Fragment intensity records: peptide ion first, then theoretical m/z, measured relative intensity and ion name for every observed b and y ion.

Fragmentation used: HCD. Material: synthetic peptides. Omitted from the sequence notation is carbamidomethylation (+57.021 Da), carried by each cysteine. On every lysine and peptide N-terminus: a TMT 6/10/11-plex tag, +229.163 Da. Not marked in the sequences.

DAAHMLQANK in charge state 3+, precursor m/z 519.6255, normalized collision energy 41
312.669	700 (b4++)
345.197	60 (b1)
376.276	130 (y1)
378.189	110 (b5++)
416.234	190 (b2)
434.731	20 (b6++)
487.271	1000 (b3)
490.319	190 (y2)
561.356	260 (y3)
624.330	350 (b4)
689.414	130 (y4)
755.371	40 (b5)
802.498	60 (y5)
933.539	10 (y6)

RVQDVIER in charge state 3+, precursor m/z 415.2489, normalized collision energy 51
175.119	1000 (y1)
193.639	210 (b1++)
243.174	40 (b2++)
304.162	230 (y2)
307.203	190 (b3++)
364.716	580 (b4++)
386.271	60 (b1)
414.250	10 (b5++)
417.246	200 (y3)
485.340	260 (b2)
516.314	160 (y4)
613.398	50 (b3)
631.341	50 (y5)
728.425	120 (b4)
759.400	20 (y6)
858.468	10 (y7)

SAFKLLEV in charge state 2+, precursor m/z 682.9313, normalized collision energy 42
247.129	10 (y2)
317.202	500 (b1)
388.239	550 (b2)
446.786	990 (b4++)
503.328	1000 (b5++)
535.308	490 (b3)
559.871	580 (b6++)
624.392	400 (b7++)
830.555	120 (y5)
892.566	60 (b4)
977.623	90 (y6)
1005.650	20 (b5)
1048.660	90 (y7)

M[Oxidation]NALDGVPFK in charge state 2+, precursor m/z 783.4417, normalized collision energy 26
376.276	160 (y1)
377.206	90 (b1)
491.249	40 (b2)
523.344	20 (y2)
562.286	80 (b3)
620.397	1000 (y3)
675.370	90 (b4)
776.487	820 (y5)
790.397	520 (b5)
847.418	70 (b6)
891.514	150 (y6)
946.487	430 (b7)
1004.598	90 (y7)
1075.635	50 (y8)
1189.678	80 (y9)

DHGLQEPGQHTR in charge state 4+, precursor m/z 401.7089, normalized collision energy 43
175.119	390 (y1)
181.100	50 (y4+++)
207.116	90 (y3++)
241.632	1000 (b2++)
270.142	510 (b3++)
271.146	20 (y4++)
276.167	400 (y2)
299.656	20 (y5++)
326.684	120 (b4++)
345.197	900 (b1)
348.183	90 (y6++)
390.714	150 (b5++)
413.226	290 (y3)
482.256	230 (b2)
539.278	700 (b3)
541.284	100 (y4)
598.306	260 (y5)
652.362	230 (b4)
695.358	180 (y6)
780.420	40 (b5)
824.401	10 (y7)
909.463	10 (b6)

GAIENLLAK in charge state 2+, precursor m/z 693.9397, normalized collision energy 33
287.192	230 (b1)
358.229	720 (b2)
376.276	930 (y1)
447.313	1000 (y2)
471.313	670 (b3)
560.397	810 (y3)
600.355	790 (b4)
673.481	330 (y4)
714.398	770 (b5)
787.524	670 (y5)
827.482	1000 (b6)
916.567	720 (y6)
940.567	890 (b7)
1011.604	560 (b8)
1029.651	530 (y7)
1100.688	200 (y8)